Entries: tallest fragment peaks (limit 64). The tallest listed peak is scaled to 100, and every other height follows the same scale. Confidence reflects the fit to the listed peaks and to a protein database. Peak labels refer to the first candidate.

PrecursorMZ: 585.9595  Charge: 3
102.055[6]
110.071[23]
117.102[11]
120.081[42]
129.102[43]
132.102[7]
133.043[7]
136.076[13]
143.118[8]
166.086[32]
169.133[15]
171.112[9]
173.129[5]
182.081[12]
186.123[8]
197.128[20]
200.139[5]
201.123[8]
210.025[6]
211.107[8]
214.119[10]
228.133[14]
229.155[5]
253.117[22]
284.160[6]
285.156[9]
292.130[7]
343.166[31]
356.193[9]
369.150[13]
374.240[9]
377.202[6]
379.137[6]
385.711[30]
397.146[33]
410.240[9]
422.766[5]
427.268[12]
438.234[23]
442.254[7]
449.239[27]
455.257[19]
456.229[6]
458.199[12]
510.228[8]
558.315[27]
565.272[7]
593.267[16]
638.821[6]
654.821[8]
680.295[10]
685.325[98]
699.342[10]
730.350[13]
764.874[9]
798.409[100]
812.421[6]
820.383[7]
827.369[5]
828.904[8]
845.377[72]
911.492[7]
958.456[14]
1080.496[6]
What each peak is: 166.086 is y1 | 253.117 is y2 | 449.239 is y4 | 730.350 is y7 | 845.377 is y8 | 958.456 is y9 | 764.874 is y14++ | 828.904 is y15++ | 228.133 is b2 | 685.325 is b6 | 343.166 is b6++ | 798.409 is b7 | 911.492 is b8 | 827.369 is y8-H2O | 820.383 is y15-NH3++ | 211.107 is b2-NH3 | 200.139 is a2 | 169.133 is internal-PV-CO | 197.128 is internal-PV | 284.160 is internal-PVS | 397.146 is internal-N(+0.98)GSH | 458.199 is internal-ARDD | 110.071 is imm. H | 120.081 is imm. F
Best hit: VQARDDILN(+0.98)GSHPVSF
Reliability: confident, 99%
Modifications: deamidation on N9
Chemical formula: C76H118N22O26
Calculated monoisotopic mass: 1754.8588 Da
Precursor error: -1.2 ppm
Measured neutral mass: 1754.857 Da

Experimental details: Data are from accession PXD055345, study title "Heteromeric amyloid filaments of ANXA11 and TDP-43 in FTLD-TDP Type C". Organism(s): Homo sapiens. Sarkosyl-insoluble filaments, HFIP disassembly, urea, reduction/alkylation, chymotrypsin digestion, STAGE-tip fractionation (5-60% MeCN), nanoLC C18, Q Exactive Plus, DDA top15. Sample details: material: prefrontal cortex, sarkosyl-insoluble filament extract; clinical group: FTLD-TDP type C; extract: sarkosyl-insoluble, chymotrypsin digest; fraction: 2. The protease here was chymotrypsin. MS instrument: Q Exactive Plus | fragmentation: HCD.